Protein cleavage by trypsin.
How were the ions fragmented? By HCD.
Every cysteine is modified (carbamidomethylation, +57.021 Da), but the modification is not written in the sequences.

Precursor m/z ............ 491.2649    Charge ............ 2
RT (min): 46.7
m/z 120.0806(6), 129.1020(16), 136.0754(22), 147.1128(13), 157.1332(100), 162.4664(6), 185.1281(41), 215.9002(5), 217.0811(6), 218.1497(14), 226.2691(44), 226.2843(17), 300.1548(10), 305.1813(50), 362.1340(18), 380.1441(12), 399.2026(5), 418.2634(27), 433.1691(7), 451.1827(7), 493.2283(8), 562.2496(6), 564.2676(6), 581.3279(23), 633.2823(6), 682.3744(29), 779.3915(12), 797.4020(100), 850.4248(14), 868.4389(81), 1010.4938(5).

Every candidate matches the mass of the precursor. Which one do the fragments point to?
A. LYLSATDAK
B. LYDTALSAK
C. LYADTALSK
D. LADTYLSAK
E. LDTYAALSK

LADTYLSAK, listed as D. For the b and y ions, the match counts are 3 for A, 7 for B, 4 for C, 12 for D and 5 for E.

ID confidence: 0.99
Fragment assignments: 129.1020 -> y1-H2O, 136.0754 -> imm(Y), 147.1128 -> y1, 157.1332 -> a2, 185.1281 -> b2, 217.0811 -> internal-DT, 218.1497 -> y2, 300.1548 -> b3, 305.1813 -> y3, 362.1340 -> internal-DTY-H2O, 380.1441 -> internal-DTY, 399.2026 -> y7^2+, 418.2634 -> y4, 451.1827 -> internal-ADTY, 493.2283 -> internal-DTYL, 564.2676 -> b5, 581.3279 -> y5, 682.3744 -> y6, 779.3915 -> y7-H2O, 797.4020 -> y7, 850.4248 -> y8-H2O, 868.4389 -> y8